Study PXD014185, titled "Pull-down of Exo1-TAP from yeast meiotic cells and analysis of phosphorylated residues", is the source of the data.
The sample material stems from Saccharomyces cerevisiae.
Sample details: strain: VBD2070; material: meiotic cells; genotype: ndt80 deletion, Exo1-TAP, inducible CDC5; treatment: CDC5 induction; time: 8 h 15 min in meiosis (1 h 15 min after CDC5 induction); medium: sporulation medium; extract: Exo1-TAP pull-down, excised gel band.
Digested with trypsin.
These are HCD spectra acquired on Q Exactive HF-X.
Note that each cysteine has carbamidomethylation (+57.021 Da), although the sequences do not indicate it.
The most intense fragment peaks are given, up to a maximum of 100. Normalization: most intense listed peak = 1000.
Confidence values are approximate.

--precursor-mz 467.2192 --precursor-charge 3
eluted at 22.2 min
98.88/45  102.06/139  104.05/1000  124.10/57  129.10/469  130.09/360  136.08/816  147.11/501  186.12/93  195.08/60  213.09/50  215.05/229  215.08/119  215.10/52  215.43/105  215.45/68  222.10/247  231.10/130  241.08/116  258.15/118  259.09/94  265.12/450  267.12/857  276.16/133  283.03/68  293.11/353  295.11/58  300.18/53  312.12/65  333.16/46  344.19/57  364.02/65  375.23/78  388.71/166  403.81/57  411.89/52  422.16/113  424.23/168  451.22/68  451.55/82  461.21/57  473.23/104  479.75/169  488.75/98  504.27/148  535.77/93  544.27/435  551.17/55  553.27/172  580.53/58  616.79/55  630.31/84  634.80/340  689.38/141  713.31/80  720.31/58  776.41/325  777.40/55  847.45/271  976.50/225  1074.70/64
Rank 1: MYEEASGKEVEK
Est. probability: 99%
Mods: none; Mass error: +1.5 ppm; Organism: Saccharomyces cerevisiae; Measured neutral mass: 1398.636 Da
Peaks accounted for: {"102.06": "imm. E", "104.05": "imm. M", "129.10": "y1-H2O", "130.09": "y1-NH3", "136.08": "imm. Y", "147.11": "y1", "186.12": "internal-GK", "231.10": "internal-EE-CO", "241.08": "internal-EE-H2O", "258.15": "y2-H2O", "259.09": "internal-EE", "265.12": "internal-YE-CO", "267.12": "a2", "276.16": "y2", "293.11": "internal-YE", "295.11": "b2", "344.19": "internal-ASGK", "375.23": "y3", "388.71": "y7 2+", "422.16": "internal-YEE", "424.23": "y8 2+", "461.21": "p-H2O 3+", "479.75": "y9-H2O 2+", "488.75": "y9 2+", "504.27": "y4", "544.27": "y10-H2O 2+", "553.27": "y10 2+", "634.80": "y11 2+", "689.38": "y6", "776.41": "y7", "847.45": "y8", "976.50": "y9"}